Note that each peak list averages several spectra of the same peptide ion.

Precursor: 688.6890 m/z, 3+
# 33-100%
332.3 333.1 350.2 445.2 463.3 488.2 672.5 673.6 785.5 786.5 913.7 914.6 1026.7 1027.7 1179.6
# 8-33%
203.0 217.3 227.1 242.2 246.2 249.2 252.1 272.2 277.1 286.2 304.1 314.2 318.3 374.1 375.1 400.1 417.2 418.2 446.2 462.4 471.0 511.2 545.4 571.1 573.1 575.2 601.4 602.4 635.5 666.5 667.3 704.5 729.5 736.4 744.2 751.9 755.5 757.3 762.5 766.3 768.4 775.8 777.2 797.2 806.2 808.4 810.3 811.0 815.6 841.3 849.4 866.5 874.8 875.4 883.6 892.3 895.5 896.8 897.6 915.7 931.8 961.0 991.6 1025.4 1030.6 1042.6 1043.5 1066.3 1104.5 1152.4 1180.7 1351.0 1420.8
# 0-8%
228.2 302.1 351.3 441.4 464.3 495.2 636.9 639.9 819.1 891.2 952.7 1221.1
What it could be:
1) AMIEAGAAAVHFEDQL(+6.02)ASVK [probable, 90%]
Mods: a heavy SILAC label on L16
Chemical formula: C84[13C]6H144N24O29S
Monoisotopic mass: 2063.0453 Da
Explained intensity: 15%
Cleavages seen: 9 of 19
Order not fixed by the main ion series: A1-M2, A5-A7, E13-S18, V19-K20
Peak annotations: a5 488.2, b4 445.2, y10 1179.6, y8 895.5, y9 1042.6, y17^2 875.4, y10+i 1180.7, b2 203.0, b4+i 446.2, b9-H2O 768.4, y18^2 931.8, y2 246.2, y9+i 1043.5, b15-H2O^2 762.5, y13 1420.8, y11^2 639.9

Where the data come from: Origin (species): Escherichia coli. The fragmentation method was HCD. Fragment masses are of low resolution, good to about 0.5 m/z.